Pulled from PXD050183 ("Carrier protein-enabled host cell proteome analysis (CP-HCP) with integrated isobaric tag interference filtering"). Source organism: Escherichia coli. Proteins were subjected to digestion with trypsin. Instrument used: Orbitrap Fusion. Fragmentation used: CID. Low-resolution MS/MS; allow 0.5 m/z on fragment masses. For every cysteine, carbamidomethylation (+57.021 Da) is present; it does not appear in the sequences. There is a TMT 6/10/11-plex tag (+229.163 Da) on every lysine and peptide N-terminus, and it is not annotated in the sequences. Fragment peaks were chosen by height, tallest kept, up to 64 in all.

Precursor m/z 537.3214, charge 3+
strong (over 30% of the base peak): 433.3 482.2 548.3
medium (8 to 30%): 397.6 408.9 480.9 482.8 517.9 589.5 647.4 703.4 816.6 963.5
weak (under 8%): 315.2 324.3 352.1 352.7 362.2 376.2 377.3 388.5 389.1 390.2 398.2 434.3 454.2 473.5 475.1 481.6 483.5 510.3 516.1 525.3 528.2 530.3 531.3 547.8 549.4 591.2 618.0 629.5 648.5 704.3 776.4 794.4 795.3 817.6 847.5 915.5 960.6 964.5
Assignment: FVNILM[Oxidation]VDGK (0.99)
Mods: oxidation on M6
Formula: C68[13C]8H126N14[15N]2O19S
Calculated mass: 1608.9315 Da
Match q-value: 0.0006
Protein match: Small ribosomal subunit protein uS7 (rpsG, P66607)
Measured neutral mass: 1608.942 Da
Marked peaks: 324.3 y4²⁺, 376.2 y1, 397.6 y5²⁺, 408.9 b5²⁺, 433.3 y2, 434.3 y2 13C, 454.2 y6²⁺, 482.2 b6²⁺, 530.3 y3-H2O, 531.3 y3-H2O 13C, 548.3 y3, 549.4 y3 13C, 589.5 b8²⁺, 647.4 y4, 648.5 y4 13C, 703.4 b4, 704.3 b4 13C, 776.4 y5-H2O, 794.4 y5, 795.3 y5 13C, 816.6 b5, 817.6 b5 13C, 963.5 b6, 964.5 b6 13C